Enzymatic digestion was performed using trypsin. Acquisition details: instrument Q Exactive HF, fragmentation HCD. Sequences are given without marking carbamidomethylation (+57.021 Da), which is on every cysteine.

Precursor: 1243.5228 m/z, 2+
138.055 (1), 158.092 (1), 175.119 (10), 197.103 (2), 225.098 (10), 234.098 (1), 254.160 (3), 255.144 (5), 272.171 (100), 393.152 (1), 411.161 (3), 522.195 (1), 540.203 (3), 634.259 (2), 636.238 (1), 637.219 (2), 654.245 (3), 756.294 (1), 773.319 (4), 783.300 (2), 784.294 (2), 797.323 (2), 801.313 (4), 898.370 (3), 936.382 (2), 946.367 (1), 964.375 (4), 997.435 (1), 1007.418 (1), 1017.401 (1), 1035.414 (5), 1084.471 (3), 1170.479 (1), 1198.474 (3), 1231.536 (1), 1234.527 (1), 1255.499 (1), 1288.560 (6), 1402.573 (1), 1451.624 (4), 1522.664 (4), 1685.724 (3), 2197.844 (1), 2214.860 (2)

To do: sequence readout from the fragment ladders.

The precursor has m/z 1243.5228 and charge 2+, which gives a neutral mass of 2485.031 Da.

In the y series, reading runs from the C-terminus and begins at water plus a proton (19.018):
y1 175.119: +156.101 = R
y2 272.171: +97.052 = P
y? 634.259: +362.088 = a gap, not read here
y? 797.323: +163.064 = Y
y? 898.370: +101.047 = T
y? 997.435: +99.065 = V
y? 1084.471: +87.036 = S
y? 1231.536: +147.065 = F
y? 1288.560: +57.024 = G
y? 1451.624: +163.064 = Y
y? 1522.664: +71.040 = A
y? 1685.724: +163.060 = Y
MH+ minus the last y ion: 800.31 = a gap, not read here

Reading from the N-terminal end, the b series starts at a proton (1.007):
b2 225.098: +224.091 = tentatively H + S, order unknown
b? 411.161: +186.063 = tentatively W, or A + D, or E + G, order unknown
b? 540.203: +129.042 = E
b? 654.245: +114.042 = N
b? 801.313: +147.068 = F
b? 964.375: +163.062 = Y
b? 1035.414: +71.039 = A
b? 1198.474: +163.060 = Y
b? 1255.499: +57.025 = G
b? 1402.573: +147.074 = F
b? 2214.860: +812.287 = a gap, not read here
Mass difference, last b ion to MH+ minus H2O: 253.17 = tentatively P + R, order unknown

Putting the steps together: {224.091}{186.063}ENFYAYGFSVTY{362.088}PR. This is not a full sequence.

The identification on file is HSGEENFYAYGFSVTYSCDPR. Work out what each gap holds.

224.091 = HS (calculated 224.091)
186.063 = GE (calculated 186.064)
362.088 = SC[Carbamidomethyl]D (calculated 362.090)
The whole peptide comes to 2485.028 Da, against 2485.031 measured.

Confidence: secure
Marked peaks: 175.119 [y1], 272.171 [y2], 634.259 [y5], 797.323 [y6], 898.370 [y7], 997.435 [y8], 1084.471 [y9], 1231.536 [y10], 1288.560 [y11], 1451.624 [y12], 1522.664 [y13], 1685.724 [y14], 225.098 [b2], 411.161 [b4], 540.203 [b5], 654.245 [b6], 801.313 [b7], 964.375 [b8], 1035.414 [b9], 1198.474 [b10], 1255.499 [b11], 1402.573 [b12], 2214.860 [b19], 158.092 [y1-NH3], 254.160 [y2-H2O], 255.144 [y2-NH3], 393.152 [b4-H2O], 522.195 [b5-H2O], 636.238 [b6-H2O], 637.219 [b6-NH3], 783.300 [b7-H2O], 784.294 [b7-NH3], 946.367 [b8-H2O], 1017.401 [b9-H2O], 2197.844 [b19-NH3], 197.103 [a2], 773.319 [a7], 936.382 [a8], 1007.418 [a9], 1170.479 [a10]